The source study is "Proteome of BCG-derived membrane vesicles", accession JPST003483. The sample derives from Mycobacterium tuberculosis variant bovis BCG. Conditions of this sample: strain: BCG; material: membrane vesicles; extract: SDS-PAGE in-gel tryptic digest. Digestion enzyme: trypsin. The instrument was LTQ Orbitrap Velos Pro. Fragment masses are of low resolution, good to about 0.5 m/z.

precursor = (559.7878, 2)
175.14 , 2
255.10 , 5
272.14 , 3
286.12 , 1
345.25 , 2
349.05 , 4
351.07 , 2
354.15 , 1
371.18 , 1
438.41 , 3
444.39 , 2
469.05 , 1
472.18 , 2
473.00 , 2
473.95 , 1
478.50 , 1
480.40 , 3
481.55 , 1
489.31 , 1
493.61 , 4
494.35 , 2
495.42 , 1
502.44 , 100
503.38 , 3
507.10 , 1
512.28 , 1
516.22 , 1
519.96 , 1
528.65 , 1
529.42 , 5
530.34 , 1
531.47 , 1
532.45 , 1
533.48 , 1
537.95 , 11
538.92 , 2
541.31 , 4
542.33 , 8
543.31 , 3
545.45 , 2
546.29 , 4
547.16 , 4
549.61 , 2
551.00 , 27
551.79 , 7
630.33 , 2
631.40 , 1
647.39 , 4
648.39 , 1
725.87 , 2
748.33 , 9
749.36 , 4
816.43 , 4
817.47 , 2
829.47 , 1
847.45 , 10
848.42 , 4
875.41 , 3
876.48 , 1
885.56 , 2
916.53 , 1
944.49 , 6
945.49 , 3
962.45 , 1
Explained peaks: 175.14 (y1) | 546.29 (y4) | 647.39 (y5) | 748.33 (y6) | 847.45 (y7) | 502.44 (y8²⁺) | 272.14 (b2) | 816.43 (b7) | 944.49 (b8) | 255.10 (b2-NH3) | 551.00 (p-H2O²⁺) | 648.39 (y5 isotope) | 749.36 (y6 isotope) | 817.47 (b7 isotope) | 848.42 (y7 isotope) | 945.49 (b8 isotope)
Proposed sequence: DRVTTGWQR
Conf.: very high
PTMs: none | Elemental formula: C47H75N17O15 | Calculated monoisotopic mass: 1117.5629 Da | Matched intensity: 62% | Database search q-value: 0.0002 | Measured neutral mass: 1117.561 Da | Stretches of unproven order: G6-W7